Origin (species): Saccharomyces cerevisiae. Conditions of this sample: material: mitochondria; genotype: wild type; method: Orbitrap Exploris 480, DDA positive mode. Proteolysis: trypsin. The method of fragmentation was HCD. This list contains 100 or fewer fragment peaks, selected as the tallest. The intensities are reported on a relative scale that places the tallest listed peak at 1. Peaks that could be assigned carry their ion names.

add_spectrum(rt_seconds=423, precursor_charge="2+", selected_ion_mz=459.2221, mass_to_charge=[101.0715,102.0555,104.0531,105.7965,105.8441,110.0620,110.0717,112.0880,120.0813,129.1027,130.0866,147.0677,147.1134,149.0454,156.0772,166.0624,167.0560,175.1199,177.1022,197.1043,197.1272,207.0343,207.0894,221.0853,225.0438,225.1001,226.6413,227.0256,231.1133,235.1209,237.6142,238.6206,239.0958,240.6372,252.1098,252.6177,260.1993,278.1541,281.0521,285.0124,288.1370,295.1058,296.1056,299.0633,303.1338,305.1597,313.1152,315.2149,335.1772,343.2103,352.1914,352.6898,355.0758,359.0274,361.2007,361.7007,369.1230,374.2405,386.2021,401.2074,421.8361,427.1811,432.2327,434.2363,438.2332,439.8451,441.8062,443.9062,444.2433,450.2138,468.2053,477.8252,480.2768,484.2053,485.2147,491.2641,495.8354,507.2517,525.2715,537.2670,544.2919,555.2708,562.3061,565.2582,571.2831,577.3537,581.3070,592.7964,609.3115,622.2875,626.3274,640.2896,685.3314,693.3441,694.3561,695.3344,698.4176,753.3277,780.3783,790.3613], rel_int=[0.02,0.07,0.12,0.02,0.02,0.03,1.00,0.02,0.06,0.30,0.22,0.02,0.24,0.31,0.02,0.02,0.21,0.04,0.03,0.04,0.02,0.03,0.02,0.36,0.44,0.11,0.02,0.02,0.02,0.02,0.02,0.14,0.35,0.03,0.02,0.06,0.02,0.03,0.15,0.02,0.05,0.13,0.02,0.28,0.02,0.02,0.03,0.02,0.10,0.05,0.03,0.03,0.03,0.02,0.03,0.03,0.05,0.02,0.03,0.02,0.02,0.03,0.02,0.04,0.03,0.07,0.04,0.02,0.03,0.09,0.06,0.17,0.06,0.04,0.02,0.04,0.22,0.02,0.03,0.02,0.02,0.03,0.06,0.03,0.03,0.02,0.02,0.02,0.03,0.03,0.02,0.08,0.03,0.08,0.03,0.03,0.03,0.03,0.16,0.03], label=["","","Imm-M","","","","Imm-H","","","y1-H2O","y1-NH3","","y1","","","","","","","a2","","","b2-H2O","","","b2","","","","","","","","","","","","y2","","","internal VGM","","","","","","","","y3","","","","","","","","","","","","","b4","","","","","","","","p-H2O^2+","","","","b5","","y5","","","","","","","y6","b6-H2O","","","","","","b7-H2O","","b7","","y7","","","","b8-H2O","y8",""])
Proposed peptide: HSMAGVGMK, 0.99
Mods: none
Molecular formula: C37H64N12O11S2
Theoretical neutral mass: 916.4259 Da
Error: +4.1 ppm
Explained intensity: 38%
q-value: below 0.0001
Protein: Small ribosomal subunit protein uS10m (RSM10, Q03201)
Neutral mass: 916.430 Da
Order taken from the database: none